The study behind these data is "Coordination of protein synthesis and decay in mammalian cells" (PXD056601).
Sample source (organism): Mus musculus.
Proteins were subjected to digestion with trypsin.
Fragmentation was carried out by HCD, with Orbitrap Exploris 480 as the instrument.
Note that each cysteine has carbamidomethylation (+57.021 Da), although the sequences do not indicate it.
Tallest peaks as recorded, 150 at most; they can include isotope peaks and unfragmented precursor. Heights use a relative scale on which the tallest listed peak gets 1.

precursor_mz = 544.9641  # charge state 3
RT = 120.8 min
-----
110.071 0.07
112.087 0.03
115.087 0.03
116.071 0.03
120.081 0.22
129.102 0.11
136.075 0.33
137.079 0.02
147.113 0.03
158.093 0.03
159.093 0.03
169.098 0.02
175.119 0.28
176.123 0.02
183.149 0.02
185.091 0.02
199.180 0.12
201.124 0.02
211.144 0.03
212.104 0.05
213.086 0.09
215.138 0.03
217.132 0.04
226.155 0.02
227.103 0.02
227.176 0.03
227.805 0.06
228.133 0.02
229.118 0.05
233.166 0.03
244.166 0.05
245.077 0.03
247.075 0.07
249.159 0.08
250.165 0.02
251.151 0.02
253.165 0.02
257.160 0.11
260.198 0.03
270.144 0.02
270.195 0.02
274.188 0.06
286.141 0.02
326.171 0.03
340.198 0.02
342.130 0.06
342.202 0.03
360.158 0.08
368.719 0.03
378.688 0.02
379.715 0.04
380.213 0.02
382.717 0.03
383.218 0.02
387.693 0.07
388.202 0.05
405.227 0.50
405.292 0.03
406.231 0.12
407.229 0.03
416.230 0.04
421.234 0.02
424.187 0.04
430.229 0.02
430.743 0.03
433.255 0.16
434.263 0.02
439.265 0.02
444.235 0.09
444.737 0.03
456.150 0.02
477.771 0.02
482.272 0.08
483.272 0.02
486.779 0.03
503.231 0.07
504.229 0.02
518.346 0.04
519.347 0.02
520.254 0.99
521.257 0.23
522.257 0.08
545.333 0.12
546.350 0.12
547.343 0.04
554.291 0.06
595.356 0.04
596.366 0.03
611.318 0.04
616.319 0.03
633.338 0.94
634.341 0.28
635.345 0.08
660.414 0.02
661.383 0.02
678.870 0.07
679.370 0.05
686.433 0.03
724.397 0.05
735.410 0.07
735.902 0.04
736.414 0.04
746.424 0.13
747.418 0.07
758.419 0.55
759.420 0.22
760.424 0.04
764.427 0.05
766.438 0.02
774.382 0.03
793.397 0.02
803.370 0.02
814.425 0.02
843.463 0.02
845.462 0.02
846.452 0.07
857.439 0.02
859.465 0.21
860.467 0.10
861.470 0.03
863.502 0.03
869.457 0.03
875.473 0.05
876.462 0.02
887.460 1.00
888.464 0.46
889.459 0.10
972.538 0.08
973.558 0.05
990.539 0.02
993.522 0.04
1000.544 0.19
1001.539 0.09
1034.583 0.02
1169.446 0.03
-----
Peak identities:
175.119	y1
274.188	y2
405.227	y3
520.254	y4
633.338	y5
746.424	y6
875.473	y7
678.870	y11 2+
735.410	y12 2+
433.255	b3
217.132	b3 2+
758.419	b6
379.715	b6 2+
887.460	b7
444.235	b7 2+
1000.544	b8
158.093	y1-NH3
257.160	y2-NH3
388.202	y3-NH3
503.231	y4-NH3
616.319	y5-NH3
416.230	b3-NH3
869.457	b7-H2O
249.159	a2
859.465	a7
183.149	int(IP-CO)
185.091	int(PD-CO)
199.180	int(II-CO)
201.124	int(ID-CO)
211.144	int(IP)
213.086	int(PD)
227.176	int(II)
229.118	int(ID)
245.077	int(DE)
247.075	int(DM)
326.171	int(IPD)
342.130	int(PDE)
342.202	int(IID)
360.158	int(IDM)
482.272	int(RIPD)
112.087	immonium R-NH3
136.075	immonium Y
137.079	immonium Y M+1
176.123	y1 M+1
250.165	a2 M+1
380.213	b6 2+ M+1
406.231	y3 M+1
434.263	b3 M+1
444.737	b7 2+ M+1
483.272	int(RIPD) M+1
521.257	y4 M+1
522.257	y4 M+2
634.341	y5 M+1
635.345	y5 M+2
679.370	y11 2+ M+1
759.420	b6 M+1
760.424	b6 M+2
860.467	a7 M+1
861.470	a7 M+2
888.464	b7 M+1
1001.539	b8 M+1
Leading candidate: YLRIPDEIIDMVR [99%]
Modified residues: none | Formula: C73H121N19O21S | Monoisotopic mass: 1631.8705 Da | Backbone bonds with an ion: 10 of 12 | Species: Mus musculus | Measured neutral mass: 1631.870 Da | Order taken from the database: I4-D6